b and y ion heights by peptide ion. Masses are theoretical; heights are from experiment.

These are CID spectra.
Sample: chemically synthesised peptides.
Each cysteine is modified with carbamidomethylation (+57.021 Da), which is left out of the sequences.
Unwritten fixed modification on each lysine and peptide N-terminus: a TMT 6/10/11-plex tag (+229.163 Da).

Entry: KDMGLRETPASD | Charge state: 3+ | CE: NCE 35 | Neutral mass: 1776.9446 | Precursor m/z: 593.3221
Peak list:
221.0768 Th, 9 [y2]; 294.2177 Th, 6 [b1++]; 351.7312 Th, 100 [b2++]; 389.1667 Th, 10 [y4]; 417.2514 Th, 7 [b3++]; 444.7247 Th, 2 [y8++]; 445.7621 Th, 9 [b4++]; 473.2354 Th, 3 [y9++]
490.2144 Th, 14 [y5]; 502.3042 Th, 8 [b5++]; 580.3547 Th, 10 [b6++]; 644.8760 Th, 12 [b7++]; 695.3998 Th, 20 [b8++]; 702.4550 Th, 12 [b2]; 743.9263 Th, 10 [b9++]; 775.3581 Th, 14 [y7]
779.4448 Th, 75 [b10++]; 822.9608 Th, 10 [b11++]; 888.4421 Th, 1 [y8]; 945.4636 Th, 8 [y9]; 1003.6011 Th, 1 [b5]; 1076.5040 Th, 39 [y10]; 1191.5310 Th, 3 [y11]

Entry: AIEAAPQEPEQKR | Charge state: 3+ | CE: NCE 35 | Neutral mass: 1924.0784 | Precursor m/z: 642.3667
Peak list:
301.2073 Th, 9 [b1]; 330.7213 Th, 12 [y3++]; 414.2914 Th, 8 [b2]; 443.7690 Th, 100 [y5++]; 508.2903 Th, 3 [y6++]; 543.3340 Th, 16 [b3]; 614.3711 Th, 17 [b4]; 620.8460 Th, 32 [y8++]
656.3646 Th, 7 [y9++]; 660.4354 Th, 2 [y3]; 685.4082 Th, 44 [b5]; 691.8831 Th, 30 [y10++]; 756.4044 Th, 19 [y11++]; 812.9464 Th, 28 [y12++]; 875.9906 Th, 16 [b12++]; 886.5308 Th, 42 [y5]
910.5195 Th, 5 [b7]; 1015.5734 Th, 1 [y6]; 1039.5621 Th, 21 [b8]; 1240.6847 Th, 5 [y8]; 1265.6575 Th, 2 [b10]

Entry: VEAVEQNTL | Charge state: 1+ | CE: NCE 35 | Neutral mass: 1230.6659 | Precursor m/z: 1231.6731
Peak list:
458.2812 Th, 40 [b2]; 529.3184 Th, 56 [b3]; 628.3867 Th, 77 [b4]; 757.4293 Th, 100 [b5]; 774.3992 Th, 15 [y7]; 885.4879 Th, 91 [b6]; 903.4418 Th, 4 [y8]; 999.5308 Th, 89 [b7]
1100.5785 Th, 78 [b8]

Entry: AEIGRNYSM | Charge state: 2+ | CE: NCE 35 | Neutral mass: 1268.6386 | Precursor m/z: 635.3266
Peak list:
237.0903 Th, 9 [y2]; 301.2073 Th, 25 [b1]; 364.1632 Th, 1 [y6++]; 378.7319 Th, 48 [b5++]; 400.1537 Th, 4 [y3]; 430.2499 Th, 88 [b2]; 435.7534 Th, 45 [b6++]; 485.2266 Th, 1 [y8++]
514.1966 Th, 2 [y4]; 517.2850 Th, 36 [b7++]; 543.3340 Th, 52 [b3]; 560.8011 Th, 100 [b8++]; 600.3555 Th, 26 [b4]; 670.2977 Th, 5 [y5]; 727.3192 Th, 29 [y6]; 756.4565 Th, 10 [b5]
840.4033 Th, 89 [y7]; 870.4995 Th, 3 [b6]; 969.4459 Th, 40 [y8]; 1033.5629 Th, 3 [b7]; 1120.5948 Th, 2 [b8]

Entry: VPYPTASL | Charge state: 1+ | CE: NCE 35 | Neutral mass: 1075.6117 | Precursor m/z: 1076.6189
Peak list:
329.2386 Th, 10 [b1]; 426.2914 Th, 2 [b2]; 488.2715 Th, 50 [y5]; 589.3547 Th, 32 [b3]; 651.3348 Th, 5 [y6]; 686.4075 Th, 1 [b4]; 748.3876 Th, 100 [y7]; 787.4551 Th, 10 [b5]
858.4922 Th, 22 [b6]; 945.5243 Th, 16 [b7]

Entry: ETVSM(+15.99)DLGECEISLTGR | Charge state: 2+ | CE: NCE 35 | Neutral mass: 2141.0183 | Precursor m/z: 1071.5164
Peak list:
333.1881 Th, 2 [y3]; 359.2128 Th, 8 [b1]; 446.2722 Th, 3 [y4]; 460.2605 Th, 12 [b2]; 533.3042 Th, 12 [y5]; 559.3289 Th, 18 [b3]; 646.3882 Th, 25 [y6]; 775.4308 Th, 5 [y7]
793.3963 Th, 3 [b5]; 908.4233 Th, 49 [b6]; 935.4615 Th, 20 [y8]; 1021.5073 Th, 19 [b7]; 1078.5288 Th, 1 [b8]; 1121.5255 Th, 23 [y10]; 1207.5714 Th, 12 [b9]; 1234.6096 Th, 100 [y11]
1349.6366 Th, 13 [y12]; 1367.6021 Th, 3 [b10]; 1496.6720 Th, 11 [y13]; 1583.7040 Th, 15 [y14]; 1609.7286 Th, 10 [b12]; 1682.7723 Th, 4 [y15]; 1696.7607 Th, 3 [b13]; 1783.8201 Th, 8 [y16]
1809.8447 Th, 2 [b14]; 1910.8925 Th, 1 [b15]; 1967.9139 Th, 2 [b16]